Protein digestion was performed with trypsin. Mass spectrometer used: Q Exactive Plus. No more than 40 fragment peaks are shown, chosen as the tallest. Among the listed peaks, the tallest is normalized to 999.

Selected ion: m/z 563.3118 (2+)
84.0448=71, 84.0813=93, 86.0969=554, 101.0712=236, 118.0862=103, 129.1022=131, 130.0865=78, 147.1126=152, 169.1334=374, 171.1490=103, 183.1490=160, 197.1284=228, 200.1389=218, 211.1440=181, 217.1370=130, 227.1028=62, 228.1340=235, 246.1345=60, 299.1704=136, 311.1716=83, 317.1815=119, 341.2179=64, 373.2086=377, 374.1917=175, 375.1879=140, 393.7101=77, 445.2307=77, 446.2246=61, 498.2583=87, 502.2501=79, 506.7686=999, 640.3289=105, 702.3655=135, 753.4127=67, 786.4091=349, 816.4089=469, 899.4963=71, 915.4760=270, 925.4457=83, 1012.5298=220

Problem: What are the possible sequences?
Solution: IPVNSIEPEK
Certainty: 0.99

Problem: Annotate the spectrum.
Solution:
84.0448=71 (imm. E-H2O), 84.0813=93 (imm. K-NH3), 86.0969=554 (imm. L/I), 101.0712=236 (unassigned), 118.0862=103 (unassigned), 129.1022=131 (y1-H2O), 130.0865=78 (y1-NH3), 147.1126=152 (y1), 169.1334=374 (PV-CO internal), 171.1490=103 (unassigned), 183.1490=160 (a2), 197.1284=228 (PV internal), 200.1389=218 (unassigned), 211.1440=181 (b2), 217.1370=130 (unassigned), 227.1028=62 (EP internal), 228.1340=235 (unassigned), 246.1345=60 (unassigned), 299.1704=136 (unassigned), 311.1716=83 (PVN internal), 317.1815=119 (unassigned), 341.2179=64 (unassigned), 373.2086=377 (y3), 374.1917=175 (unassigned), 375.1879=140 (unassigned), 393.7101=77 (unassigned), 445.2307=77 (unassigned), 446.2246=61 (unassigned), 498.2583=87 (y9-NH3++), 502.2501=79 (y4), 506.7686=999 (y9++), 640.3289=105 (PVNSIE internal), 702.3655=135 (y6), 753.4127=67 (b7), 786.4091=349 (unassigned), 816.4089=469 (y7), 899.4963=71 (unassigned), 915.4760=270 (y8), 925.4457=83 (unassigned), 1012.5298=220 (y9)

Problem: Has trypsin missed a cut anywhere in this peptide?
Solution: No.

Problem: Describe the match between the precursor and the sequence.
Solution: Error in ppm: +1.2 (calculated m/z 563.3111).